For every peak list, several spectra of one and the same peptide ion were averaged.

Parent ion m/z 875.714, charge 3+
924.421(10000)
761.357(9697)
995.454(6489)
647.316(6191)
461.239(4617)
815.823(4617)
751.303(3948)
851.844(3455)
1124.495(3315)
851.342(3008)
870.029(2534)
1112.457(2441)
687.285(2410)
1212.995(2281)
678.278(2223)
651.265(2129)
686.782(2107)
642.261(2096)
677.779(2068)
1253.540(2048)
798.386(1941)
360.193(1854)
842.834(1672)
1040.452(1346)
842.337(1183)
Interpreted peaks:
  360.193 y3+
  461.239 y4+
  647.316 y5+
  761.357 y6+
  924.421 y7+
  995.454 y8+
  1124.495 y9+
  1253.540 y10+
  1112.457 y19++
  1212.995 y21++
  1040.452 b10+
  651.265 b12++
  686.782 b13++
  751.303 b14++
  815.823 b15++
  851.342 b16++
  642.261 b12-H2O++
  677.779 b13-H2O++
  842.337 b16-H2O++
  842.834 b16-NH3++
  870.029 parent-NH3+++
  678.278 b13-H2O++ M+1
  687.285 b13++ M+1
  851.844 b16++ M+1
Top candidate: SLSNPTSHSEC[Carbamidomethyl]TAEEAYNWTQGR
P(correct): 99%
Modified residues: carbamidomethylation on C11
Molecular formula: C108H161N33O42S
Calculated monoisotopic mass: 2624.1198 Da
Explained intensity: 98%

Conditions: Sample organism: Zea mays. Frag. method: CID.